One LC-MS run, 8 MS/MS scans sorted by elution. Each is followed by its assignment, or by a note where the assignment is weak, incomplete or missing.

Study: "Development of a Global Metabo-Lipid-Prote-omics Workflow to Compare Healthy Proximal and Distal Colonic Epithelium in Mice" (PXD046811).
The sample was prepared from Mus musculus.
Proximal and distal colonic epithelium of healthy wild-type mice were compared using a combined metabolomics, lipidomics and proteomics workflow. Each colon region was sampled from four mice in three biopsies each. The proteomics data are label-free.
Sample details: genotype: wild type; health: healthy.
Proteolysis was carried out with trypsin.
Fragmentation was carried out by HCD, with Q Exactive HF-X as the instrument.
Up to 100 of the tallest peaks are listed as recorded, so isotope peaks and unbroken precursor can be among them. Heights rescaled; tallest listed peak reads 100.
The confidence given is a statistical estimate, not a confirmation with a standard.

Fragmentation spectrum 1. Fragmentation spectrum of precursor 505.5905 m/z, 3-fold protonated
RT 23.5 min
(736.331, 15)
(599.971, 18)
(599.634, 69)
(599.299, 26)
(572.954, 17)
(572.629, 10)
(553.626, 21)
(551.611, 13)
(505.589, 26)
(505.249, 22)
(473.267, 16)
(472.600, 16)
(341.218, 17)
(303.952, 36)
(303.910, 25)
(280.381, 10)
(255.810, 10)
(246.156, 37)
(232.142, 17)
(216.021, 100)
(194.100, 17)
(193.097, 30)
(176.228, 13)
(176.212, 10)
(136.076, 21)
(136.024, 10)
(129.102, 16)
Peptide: no confident match

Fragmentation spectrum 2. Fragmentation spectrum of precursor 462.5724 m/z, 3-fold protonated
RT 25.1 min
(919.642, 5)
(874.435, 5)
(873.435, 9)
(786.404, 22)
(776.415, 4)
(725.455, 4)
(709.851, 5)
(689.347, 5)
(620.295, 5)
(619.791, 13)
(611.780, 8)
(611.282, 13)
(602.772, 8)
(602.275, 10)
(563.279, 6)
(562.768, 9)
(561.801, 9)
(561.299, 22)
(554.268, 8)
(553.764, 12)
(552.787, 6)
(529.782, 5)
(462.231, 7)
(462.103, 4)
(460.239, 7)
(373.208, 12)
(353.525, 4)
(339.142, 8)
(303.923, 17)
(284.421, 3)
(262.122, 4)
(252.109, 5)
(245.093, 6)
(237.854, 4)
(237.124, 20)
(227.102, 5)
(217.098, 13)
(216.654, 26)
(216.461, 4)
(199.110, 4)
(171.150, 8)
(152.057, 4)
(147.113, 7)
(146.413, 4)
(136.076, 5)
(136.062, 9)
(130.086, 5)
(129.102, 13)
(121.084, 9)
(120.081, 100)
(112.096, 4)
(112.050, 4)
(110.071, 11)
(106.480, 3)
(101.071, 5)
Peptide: no peptide assigned

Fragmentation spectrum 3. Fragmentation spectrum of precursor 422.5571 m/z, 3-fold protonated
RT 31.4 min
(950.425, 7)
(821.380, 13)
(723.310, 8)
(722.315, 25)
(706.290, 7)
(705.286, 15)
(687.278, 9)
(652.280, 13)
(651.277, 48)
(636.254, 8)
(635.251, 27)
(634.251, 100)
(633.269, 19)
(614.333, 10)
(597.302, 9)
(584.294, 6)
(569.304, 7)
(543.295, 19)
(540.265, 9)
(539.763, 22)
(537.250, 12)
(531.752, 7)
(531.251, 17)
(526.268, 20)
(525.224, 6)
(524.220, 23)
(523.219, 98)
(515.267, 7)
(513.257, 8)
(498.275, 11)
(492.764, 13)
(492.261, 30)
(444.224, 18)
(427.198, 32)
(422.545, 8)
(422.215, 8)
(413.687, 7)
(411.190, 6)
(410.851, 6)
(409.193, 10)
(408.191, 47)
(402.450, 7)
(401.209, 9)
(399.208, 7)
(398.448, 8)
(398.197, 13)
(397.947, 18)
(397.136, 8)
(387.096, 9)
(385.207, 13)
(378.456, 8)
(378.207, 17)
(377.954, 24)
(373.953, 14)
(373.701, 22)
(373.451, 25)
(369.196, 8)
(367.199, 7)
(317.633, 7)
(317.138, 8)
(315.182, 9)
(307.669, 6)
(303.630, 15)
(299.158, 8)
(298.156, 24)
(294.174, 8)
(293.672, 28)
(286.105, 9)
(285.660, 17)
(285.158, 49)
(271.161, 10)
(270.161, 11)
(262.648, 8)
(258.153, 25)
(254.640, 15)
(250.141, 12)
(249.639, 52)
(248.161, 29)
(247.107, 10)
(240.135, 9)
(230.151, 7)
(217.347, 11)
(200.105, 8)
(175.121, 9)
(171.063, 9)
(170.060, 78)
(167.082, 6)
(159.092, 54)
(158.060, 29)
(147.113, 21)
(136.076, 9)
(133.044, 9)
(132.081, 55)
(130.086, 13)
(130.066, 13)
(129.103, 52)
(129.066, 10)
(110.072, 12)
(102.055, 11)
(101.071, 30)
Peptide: none found

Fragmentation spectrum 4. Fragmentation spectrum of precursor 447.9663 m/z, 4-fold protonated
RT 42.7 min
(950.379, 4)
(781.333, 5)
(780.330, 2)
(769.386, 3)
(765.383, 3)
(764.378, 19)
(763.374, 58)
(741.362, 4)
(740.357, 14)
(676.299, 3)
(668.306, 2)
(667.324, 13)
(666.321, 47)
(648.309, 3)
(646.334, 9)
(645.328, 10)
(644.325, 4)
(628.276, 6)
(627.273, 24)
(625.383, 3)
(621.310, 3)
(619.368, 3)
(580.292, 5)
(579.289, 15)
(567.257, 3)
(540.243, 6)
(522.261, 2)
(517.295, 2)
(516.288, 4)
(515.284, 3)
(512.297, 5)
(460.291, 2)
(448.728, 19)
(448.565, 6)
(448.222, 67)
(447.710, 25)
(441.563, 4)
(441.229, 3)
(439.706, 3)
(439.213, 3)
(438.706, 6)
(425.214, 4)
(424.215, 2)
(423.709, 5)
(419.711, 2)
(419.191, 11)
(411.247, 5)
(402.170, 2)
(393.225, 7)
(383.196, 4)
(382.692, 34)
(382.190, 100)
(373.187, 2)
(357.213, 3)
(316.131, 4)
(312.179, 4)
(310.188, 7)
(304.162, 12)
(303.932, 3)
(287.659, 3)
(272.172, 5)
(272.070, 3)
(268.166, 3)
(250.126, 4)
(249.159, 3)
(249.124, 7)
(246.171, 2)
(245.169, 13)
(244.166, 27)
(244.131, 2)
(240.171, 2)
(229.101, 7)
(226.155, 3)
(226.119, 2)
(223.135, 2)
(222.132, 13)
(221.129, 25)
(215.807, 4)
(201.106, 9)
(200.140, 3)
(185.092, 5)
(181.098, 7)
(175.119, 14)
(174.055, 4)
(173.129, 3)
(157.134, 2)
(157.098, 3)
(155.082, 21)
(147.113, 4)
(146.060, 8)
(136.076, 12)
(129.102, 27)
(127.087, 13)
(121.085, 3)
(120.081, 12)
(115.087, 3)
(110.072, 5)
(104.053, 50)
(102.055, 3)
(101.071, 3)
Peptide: unidentified
Part of the spectrum fits: MPSGEFAR [z=2] - 175.119 = y1; 229.101 = b2; 316.131 = b3; 393.225 = y3; 579.289 = y5; 666.321 = y6; 763.374 = y7

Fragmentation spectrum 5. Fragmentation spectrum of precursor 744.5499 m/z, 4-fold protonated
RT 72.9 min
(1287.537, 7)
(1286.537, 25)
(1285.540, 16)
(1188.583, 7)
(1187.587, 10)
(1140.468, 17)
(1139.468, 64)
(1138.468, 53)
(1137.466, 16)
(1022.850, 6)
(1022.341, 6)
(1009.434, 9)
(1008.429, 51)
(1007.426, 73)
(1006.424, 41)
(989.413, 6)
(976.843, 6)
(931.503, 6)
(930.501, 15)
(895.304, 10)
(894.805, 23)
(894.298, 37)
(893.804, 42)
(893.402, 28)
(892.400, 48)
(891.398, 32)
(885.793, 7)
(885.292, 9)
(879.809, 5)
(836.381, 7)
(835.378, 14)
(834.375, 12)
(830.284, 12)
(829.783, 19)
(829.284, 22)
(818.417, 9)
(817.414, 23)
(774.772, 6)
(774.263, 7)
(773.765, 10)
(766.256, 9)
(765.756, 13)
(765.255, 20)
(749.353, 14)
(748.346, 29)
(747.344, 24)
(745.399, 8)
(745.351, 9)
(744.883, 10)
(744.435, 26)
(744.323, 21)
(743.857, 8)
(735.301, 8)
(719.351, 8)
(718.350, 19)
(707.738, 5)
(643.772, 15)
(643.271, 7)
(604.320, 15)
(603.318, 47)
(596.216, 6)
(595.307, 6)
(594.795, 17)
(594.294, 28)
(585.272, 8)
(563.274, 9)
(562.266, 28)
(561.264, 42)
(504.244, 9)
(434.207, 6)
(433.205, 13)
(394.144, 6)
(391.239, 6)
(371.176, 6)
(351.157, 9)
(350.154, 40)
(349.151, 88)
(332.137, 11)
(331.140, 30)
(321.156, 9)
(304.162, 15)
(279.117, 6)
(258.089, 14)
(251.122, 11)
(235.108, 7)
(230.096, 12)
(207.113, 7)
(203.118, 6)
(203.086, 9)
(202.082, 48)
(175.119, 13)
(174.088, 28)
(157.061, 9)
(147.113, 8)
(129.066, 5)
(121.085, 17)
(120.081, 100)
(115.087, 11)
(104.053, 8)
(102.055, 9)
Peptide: no confident match
Part of the spectrum fits: C(cam)TC(cam)HEGGHWEC(cam)DQEPC(cam)LVDPDMIK [z=4] - 147.113 = y1; 391.239 = y3; 603.318 = y5; 817.414 = y7; 930.501 = y8; 1187.587 = y10

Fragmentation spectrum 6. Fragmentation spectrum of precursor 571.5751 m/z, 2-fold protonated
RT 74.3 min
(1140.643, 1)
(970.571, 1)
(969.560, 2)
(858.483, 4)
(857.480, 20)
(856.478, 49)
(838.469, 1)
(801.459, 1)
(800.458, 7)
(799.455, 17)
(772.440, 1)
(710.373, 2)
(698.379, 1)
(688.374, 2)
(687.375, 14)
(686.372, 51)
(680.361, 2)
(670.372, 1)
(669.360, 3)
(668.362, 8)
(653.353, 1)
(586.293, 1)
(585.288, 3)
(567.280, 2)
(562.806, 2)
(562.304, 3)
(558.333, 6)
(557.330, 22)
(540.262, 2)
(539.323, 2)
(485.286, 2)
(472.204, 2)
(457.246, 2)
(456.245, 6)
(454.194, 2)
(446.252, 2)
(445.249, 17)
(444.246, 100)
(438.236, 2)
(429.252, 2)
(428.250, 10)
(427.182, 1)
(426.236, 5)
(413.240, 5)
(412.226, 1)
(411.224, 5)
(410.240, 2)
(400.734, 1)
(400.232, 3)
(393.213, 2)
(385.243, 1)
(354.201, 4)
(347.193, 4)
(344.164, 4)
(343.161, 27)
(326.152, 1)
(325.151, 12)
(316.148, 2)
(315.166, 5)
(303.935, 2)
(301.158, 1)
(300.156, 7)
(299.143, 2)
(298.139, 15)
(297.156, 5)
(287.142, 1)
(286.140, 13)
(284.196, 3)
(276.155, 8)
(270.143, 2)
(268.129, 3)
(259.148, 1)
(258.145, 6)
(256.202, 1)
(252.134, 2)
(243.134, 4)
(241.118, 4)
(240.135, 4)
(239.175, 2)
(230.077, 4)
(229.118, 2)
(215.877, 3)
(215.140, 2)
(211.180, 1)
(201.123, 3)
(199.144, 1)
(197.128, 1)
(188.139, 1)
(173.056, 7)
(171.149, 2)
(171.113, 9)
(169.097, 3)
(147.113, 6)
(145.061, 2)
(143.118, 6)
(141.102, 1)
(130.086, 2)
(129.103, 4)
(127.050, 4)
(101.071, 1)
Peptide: no reliable match

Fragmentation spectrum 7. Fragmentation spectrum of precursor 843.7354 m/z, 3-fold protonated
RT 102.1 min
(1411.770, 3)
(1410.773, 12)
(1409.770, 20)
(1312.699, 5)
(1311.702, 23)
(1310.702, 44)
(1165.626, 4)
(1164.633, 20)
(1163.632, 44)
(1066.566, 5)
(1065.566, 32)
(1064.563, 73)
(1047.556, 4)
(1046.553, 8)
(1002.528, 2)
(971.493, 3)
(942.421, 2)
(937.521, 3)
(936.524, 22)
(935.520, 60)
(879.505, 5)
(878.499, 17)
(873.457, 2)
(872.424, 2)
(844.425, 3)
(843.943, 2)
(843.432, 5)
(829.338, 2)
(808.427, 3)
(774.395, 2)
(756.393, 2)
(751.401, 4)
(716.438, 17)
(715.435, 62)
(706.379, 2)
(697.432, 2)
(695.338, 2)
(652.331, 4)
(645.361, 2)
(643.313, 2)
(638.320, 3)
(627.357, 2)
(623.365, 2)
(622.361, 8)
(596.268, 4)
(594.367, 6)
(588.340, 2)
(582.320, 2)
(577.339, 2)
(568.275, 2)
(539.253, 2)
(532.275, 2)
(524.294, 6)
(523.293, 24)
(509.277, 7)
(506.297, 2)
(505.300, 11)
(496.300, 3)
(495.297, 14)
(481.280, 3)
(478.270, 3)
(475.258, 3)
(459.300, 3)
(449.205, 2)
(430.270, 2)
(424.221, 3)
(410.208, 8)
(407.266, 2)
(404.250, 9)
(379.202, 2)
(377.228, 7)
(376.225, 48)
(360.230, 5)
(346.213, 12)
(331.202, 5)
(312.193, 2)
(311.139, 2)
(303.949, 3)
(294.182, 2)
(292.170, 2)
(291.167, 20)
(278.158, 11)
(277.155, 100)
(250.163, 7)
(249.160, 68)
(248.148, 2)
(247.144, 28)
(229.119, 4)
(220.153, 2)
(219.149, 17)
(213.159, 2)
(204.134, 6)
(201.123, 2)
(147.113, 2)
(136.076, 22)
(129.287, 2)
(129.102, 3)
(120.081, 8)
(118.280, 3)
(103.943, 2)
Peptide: unidentified
Part of the spectrum fits: YIVFVEGYPLTISGK [z=2] - 147.113 = y1; 204.134 = y2; 277.155 = b2; 291.167 = y3; 376.225 = b3; 404.250 = y4; 505.300 = y5; 523.293 = b4; 622.361 = b5; 715.435 = y7; 751.401 = b6; 808.427 = b7; 878.499 = y8; 935.520 = y9; 971.493 = b8; 1064.563 = y10; 1163.632 = y11; 1310.702 = y12; 1409.770 = y13

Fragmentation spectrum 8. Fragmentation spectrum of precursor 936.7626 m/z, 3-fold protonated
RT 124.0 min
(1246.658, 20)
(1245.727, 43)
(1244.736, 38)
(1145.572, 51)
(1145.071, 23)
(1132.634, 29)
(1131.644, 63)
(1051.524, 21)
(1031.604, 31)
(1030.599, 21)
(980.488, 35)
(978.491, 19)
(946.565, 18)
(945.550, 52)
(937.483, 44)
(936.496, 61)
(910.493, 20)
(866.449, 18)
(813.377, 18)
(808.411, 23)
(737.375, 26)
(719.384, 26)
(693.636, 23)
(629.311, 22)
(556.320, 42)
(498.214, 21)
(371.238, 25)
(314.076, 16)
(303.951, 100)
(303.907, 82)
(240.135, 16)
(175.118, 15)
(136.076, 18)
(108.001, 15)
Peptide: not identified